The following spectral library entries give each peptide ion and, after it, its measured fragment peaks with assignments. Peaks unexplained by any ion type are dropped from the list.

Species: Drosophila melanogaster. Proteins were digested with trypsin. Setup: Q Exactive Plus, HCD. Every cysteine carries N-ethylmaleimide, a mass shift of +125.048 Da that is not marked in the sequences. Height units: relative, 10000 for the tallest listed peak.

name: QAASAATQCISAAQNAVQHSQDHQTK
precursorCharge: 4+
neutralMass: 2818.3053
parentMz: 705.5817
mzs: [200.103,216.098,230.114,470.204,482.236,500.246,513.280,583.284,711.344,729.355,752.351,760.863,796.382,831.901,843.392,866.414,866.908,875.417,931.960,939.398,957.407,980.455,1045.988,1108.510,1207.582]
intensities: [985,1238,920,989,816,760,1391,812,1318,1316,1946,1209,3495,2879,799,812,1645,10000,3416,886,816,1039,2903,768,860]
assignment: ["b_2","int. SQ","int. TQ","int. QCI","b_6-H2O","b_6","y_4","b_7-H2O","b_8-H2O","b_8","y_13-NH3++","y_13++","y_14++","y_15++","y_7","y_16-H2O++","y_16-NH3++","y_16++","y_17++","b_9-H2O","b_9","y_8","y_18++","y_9","y_10"]
Estimated confidence: 99%